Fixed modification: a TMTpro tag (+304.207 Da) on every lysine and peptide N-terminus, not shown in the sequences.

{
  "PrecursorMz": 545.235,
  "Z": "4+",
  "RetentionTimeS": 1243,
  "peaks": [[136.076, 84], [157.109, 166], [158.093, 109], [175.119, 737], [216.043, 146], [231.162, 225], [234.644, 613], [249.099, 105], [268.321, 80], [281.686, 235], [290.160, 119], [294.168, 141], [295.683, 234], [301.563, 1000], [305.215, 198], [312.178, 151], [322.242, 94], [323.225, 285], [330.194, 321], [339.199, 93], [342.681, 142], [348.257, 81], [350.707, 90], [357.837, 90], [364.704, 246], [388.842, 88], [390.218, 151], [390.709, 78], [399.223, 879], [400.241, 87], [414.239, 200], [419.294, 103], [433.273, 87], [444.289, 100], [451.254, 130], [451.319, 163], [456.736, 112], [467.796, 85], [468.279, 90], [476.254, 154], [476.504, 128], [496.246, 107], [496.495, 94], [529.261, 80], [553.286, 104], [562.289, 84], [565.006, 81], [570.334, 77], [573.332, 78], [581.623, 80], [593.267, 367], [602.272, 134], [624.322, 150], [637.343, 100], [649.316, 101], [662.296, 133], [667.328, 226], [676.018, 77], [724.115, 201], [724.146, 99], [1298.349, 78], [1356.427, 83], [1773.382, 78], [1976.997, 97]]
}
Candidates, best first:
#1 RES[Phospho]S[Phospho]VY[Phospho]DISEHRR | probable
Precursor neutral mass: 2176.911 Da
Fragment ions: Y immonium = 136.076, y1-H2O = 157.109, y1-NH3 = 158.093, y1 = 175.119, Y(ph) immonium = 216.043, b1^2+ = 231.162, y3^2+ = 234.644, y4-H2O^2+ = 290.160, int HR = 294.168, b2^2+ = 295.683, tag ion = 305.215, b3-H3PO4^2+ = 330.194, y5^2+ = 342.681, y6-H2O^2+ = 390.218, y6-NH3^2+ = 390.709, y6^2+ = 399.223, y3-NH3 = 451.254, y7^2+ = 456.736, y3 = 468.279, b2-NH3 = 573.332, y10-H3PO4^2+ = 662.296, y5-NH3 = 667.328

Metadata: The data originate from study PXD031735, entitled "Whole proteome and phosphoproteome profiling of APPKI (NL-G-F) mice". The specimen is from Mus musculus. Sample conditions: material: brain. Proteolysis was carried out with trypsin. The measurements used Q Exactive HF as the mass spectrometer and HCD for fragmentation.